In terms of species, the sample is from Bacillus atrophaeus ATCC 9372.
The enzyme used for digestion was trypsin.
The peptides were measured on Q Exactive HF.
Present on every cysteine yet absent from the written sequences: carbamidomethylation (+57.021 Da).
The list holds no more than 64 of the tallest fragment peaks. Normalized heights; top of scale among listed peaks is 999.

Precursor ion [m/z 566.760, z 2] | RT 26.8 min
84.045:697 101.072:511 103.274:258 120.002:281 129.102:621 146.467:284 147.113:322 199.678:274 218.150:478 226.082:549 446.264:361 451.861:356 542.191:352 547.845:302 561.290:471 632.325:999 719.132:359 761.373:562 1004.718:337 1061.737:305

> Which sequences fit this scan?
ENQEADDLAK 0.99

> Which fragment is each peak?
84.045 immonium E-H2O | 101.072 immonium Q | 129.102 y1-H2O+ | 147.113 y1+ | 218.150 y2+ | 226.082 b2-H2O+ | 446.264 y4+ | 561.290 y5+ | 632.325 y6+ | 761.373 y7+

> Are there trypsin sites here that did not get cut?
There are none.